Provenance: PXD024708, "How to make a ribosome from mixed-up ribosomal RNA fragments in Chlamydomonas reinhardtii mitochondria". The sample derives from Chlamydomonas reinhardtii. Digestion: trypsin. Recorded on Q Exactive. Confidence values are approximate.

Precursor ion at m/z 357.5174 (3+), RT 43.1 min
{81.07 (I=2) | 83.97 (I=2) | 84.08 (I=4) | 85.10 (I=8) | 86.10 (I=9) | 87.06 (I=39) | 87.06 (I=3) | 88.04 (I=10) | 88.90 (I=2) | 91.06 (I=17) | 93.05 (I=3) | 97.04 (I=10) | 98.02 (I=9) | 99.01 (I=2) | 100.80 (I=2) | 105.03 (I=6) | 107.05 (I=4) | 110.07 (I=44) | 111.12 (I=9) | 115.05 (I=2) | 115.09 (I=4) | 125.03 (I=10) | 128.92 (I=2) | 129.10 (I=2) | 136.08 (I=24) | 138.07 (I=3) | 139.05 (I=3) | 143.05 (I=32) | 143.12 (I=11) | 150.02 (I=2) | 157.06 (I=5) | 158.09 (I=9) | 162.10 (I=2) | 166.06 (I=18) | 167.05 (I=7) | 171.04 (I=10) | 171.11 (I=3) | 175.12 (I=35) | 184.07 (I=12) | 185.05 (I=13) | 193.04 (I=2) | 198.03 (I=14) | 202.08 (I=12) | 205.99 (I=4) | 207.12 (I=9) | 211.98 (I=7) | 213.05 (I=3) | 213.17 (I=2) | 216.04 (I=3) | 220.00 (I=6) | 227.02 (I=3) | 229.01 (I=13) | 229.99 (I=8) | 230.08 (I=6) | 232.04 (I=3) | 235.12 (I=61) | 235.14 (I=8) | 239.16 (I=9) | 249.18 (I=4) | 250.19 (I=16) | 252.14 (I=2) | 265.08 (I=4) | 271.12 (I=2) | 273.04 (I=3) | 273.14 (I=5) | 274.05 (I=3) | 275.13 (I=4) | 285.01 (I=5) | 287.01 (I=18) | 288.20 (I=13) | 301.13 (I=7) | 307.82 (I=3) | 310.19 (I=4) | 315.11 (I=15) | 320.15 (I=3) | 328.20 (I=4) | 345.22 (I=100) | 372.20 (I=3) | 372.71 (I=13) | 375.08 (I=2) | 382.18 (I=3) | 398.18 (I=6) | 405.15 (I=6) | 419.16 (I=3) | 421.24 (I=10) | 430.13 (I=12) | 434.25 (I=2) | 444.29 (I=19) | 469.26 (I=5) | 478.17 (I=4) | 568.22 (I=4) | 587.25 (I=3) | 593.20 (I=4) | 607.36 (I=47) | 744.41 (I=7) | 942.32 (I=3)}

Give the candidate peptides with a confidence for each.
NDPHYVGLR, 0.99

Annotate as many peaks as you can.
175.12 y1 +R, 288.20 y2 +L, 345.22 y3 +G, 444.29 y4 +V, 607.36 y5 +Y, 744.41 y6 +H, 372.71 y6++, 421.24 y7++ +P, 230.08 b2 +ND, 158.09 y1-NH3, 328.20 y3-NH3, 213.05 b2-NH3, 87.06 a1, 202.08 a2, 143.12 int GL-CO, 171.11 int GL, 207.12 int PH-CO, 235.12 int PH, 273.14 int HY-CO, 301.13 int HY, 398.18 int PHY, 86.10 immonium L/I, 88.04 immonium D, 110.07 immonium H, 136.08 immonium Y

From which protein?
Malic enzyme (CHLRE_06g268750v5, A0A2K3DN65), residues 267 to 275.

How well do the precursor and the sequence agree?
That is an error of -0.1 ppm, since the calculated m/z is 357.5174.